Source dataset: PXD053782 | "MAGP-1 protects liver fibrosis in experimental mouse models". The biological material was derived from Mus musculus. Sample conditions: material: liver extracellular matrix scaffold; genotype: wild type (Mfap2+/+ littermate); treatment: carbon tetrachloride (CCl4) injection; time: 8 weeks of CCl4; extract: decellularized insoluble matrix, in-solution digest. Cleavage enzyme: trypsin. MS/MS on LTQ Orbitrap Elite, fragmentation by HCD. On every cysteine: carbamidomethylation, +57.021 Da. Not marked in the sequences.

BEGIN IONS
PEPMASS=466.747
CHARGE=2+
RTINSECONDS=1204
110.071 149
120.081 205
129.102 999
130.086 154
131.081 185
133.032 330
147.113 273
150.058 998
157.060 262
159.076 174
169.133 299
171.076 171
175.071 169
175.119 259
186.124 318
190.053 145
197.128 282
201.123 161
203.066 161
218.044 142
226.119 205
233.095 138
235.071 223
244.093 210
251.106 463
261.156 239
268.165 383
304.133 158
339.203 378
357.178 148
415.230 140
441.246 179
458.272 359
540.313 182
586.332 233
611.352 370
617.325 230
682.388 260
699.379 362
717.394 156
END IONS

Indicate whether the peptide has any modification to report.
Nope.

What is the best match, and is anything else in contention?
* ASGKPVAATM (prob. 0.99)

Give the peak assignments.
150.058 is y1, 251.106 is y2, 717.394 is y7, 159.076 is b2, 441.246 is b5, 540.313 is b6, 611.352 is b7, 682.388 is b8, 233.095 is y2-H2O, 304.133 is y3-H2O, 699.379 is y7-H2O, 131.081 is a2, 268.165 is int. PVA, 339.203 is int. PVAA

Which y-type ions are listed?
y1, y2 and y7.

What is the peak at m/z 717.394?
m/z 717.394 is assigned as y7, that is, the last 7 residues (KPVAATM), charge 1+.

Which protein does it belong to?
Betaine--homocysteine S-methyltransferase 1 (Bhmt, O35490), residues 176 to 185.